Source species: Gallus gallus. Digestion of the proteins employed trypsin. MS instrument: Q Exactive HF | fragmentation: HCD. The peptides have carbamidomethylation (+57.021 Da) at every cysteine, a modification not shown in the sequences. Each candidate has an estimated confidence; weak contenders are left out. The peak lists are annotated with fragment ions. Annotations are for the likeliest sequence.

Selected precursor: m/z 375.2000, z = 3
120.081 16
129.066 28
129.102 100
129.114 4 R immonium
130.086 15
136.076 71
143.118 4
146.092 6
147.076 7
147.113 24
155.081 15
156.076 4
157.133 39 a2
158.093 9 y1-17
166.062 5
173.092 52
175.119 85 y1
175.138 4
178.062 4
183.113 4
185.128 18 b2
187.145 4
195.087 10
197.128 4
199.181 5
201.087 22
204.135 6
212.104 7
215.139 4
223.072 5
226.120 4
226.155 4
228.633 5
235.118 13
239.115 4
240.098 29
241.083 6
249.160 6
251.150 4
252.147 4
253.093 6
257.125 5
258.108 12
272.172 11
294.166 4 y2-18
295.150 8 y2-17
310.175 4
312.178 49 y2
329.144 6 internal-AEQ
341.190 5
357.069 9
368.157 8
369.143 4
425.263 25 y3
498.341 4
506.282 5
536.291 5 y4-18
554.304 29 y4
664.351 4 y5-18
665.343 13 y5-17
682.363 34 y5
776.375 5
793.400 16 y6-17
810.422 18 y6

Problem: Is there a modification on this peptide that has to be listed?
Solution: Modifications to report: none.

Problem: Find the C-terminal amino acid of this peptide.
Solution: Arginine, written R.

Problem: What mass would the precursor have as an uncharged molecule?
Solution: 1122.578 Da, i.e. (m/z − 1.00728) × 3.

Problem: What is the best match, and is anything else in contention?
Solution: IAEQQEIHR, confident, 99%

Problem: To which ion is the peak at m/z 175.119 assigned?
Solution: Assignment for m/z 175.119: y1, i.e. the last residue (R), charge 1+.

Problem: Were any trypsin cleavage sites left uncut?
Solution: No missed sites.

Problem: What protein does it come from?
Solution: Desmoplakin spectrin-like domain-containing protein (LOC107050955, A0A8V0Y0I0), residues 206 to 214.

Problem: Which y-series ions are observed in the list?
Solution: y1, y2, y3, y4, y5 and y6.